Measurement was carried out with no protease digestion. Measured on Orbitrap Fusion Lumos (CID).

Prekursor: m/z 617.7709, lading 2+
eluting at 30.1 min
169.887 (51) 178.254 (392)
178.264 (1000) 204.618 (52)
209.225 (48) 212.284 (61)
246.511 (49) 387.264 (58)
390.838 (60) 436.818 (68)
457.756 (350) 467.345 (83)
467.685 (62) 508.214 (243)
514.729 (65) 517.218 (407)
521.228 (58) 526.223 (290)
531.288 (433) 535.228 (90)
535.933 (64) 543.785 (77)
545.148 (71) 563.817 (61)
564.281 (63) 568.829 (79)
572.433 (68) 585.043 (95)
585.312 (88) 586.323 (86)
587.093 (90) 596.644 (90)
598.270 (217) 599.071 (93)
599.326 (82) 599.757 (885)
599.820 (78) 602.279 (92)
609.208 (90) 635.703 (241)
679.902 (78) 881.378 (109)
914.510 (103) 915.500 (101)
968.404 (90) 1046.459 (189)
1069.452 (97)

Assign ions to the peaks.
526.223: y_5
1046.459: y_9
881.378: b_8
968.404: b_9
1069.452: b_10
535.228: b_10++
508.214: y_5-H2O
514.729: y_9-H2O++

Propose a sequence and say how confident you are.
* STSYNRGDSTF - 0.99

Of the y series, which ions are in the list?
y5 and y9.

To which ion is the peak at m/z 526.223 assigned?
Identity of m/z 526.223: y_5 - the last 5 residues (GDSTF), charge 1+.

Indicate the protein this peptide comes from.
Fibrinogen alpha chain (FGA, P02671), residues 586 to 596.

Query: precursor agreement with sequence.
That is an error of +0.9 ppm, since the calculated m/z is 617.7704.